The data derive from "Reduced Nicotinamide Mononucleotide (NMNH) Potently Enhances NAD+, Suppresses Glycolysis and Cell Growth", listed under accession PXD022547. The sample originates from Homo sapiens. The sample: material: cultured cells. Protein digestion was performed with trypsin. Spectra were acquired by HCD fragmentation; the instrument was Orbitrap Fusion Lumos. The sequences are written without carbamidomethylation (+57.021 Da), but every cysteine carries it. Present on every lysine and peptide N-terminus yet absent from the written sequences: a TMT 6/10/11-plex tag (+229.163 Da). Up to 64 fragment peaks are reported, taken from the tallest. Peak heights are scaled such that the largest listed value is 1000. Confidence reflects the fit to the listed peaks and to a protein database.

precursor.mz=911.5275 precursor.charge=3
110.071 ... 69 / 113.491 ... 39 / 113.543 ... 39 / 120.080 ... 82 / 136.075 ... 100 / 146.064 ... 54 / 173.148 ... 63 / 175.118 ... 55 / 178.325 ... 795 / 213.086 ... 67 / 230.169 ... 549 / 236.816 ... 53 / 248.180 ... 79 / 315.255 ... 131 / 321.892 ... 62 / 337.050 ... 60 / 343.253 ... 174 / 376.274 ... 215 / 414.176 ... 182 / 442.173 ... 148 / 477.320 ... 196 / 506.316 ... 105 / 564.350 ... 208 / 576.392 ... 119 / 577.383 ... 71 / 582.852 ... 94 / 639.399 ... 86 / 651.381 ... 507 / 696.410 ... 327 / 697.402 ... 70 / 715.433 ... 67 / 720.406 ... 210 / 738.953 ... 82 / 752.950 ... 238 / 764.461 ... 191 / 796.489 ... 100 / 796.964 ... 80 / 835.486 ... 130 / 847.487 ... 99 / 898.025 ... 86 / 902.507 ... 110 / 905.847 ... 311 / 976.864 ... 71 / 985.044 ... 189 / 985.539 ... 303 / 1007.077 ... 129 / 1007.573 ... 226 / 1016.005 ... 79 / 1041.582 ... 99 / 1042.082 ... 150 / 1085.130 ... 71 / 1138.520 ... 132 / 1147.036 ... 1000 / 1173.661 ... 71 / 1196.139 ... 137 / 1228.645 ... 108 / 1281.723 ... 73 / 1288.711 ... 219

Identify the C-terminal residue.
Lysine [K].

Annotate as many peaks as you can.
immonium F = 120.080, immonium Y = 136.075, cleaved tag = 230.169, a1 = 315.255, b1 = 343.253, y1 = 376.274, y2 = 477.320, b2 = 506.316, y3 = 564.350, a3 = 577.383, b6^2 = 582.852, b7^2 = 639.399, y4 = 651.381, b8^2 = 696.410, b4 = 720.406, b9^2 = 752.950, y5 = 764.461, b10^2 = 796.489, b12-H2O^2 = 902.507, precursor-NH3^3 = 905.847, b13^2 = 985.044, b13^2 M+1 = 985.539, y14^2 = 1007.077, y14^2 M+1 = 1007.573, b14^2 = 1041.582, b14^2 M+1 = 1042.082, b15^2 = 1085.130, y9 = 1228.645

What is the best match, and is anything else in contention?
LYVDKSLNLSTEFISSTK
Estimated confidence: 99%